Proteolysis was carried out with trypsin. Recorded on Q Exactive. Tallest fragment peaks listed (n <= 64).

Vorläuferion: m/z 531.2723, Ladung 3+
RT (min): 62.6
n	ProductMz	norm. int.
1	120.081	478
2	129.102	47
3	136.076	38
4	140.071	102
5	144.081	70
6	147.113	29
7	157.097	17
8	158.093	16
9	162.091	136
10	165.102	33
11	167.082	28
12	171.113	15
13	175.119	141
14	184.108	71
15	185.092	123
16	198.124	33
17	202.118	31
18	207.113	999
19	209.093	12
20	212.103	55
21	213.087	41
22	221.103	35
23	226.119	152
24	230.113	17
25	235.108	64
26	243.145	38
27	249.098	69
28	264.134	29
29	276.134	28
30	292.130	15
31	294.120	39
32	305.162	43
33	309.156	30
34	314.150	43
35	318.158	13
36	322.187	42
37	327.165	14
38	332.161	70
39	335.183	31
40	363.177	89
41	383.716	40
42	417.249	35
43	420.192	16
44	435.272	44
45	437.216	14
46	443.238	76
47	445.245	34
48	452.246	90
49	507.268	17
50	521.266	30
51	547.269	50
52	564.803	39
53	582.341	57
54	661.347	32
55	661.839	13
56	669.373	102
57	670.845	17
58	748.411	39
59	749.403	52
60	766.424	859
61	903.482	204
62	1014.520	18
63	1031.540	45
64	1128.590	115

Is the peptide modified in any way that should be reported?
No, none.

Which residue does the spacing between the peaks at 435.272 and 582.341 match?
The spacing comes out at 147.069. That corresponds to phenylalanine (F), residue mass 147.068.

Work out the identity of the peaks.
y(1) +R at 175.12, y(2) +F at 322.19, y(3) +L at 435.27, y(4) +F at 582.34, y(5) +S at 669.37, y(6) +P at 766.42, y(6)^2 at 383.72, y(7) +H at 903.48, y(7)^2 at 452.25, y(8) +Q at 1031.54, y(9) +P at 1128.59, y(9)^2 at 564.80, b(2) +SF at 235.11, y(1)-17 at 158.09, y(2)-17 at 305.16, y(6)-18 at 748.41, y(6)-17 at 749.40, y(7)-18^2 at 443.24, y(8)-17 at 1014.52, y(8)-18^2 at 507.27, y(11)-17^2 at 670.85, a(2) at 207.11, PS-28 internal at 157.10, PS-18 internal at 167.08, PS internal at 185.09, PQ-28 internal at 198.12, QT-28 internal at 202.12, QT-18 internal at 212.10, PQ internal at 226.12, QT internal at 230.11, FQ internal at 276.13, QTP-18 internal at 309.16, PSF-18 internal at 314.15, QTP internal at 327.17, PSF internal at 332.16, PQH internal at 363.18, PSFL internal at 445.25, immonium F at 120.08

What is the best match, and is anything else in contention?
SFQTPQHPSFLFR (99%)

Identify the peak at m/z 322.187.
That's y(2) at m/z 322.187, in other words the last 2 residues (FR), charge 1+.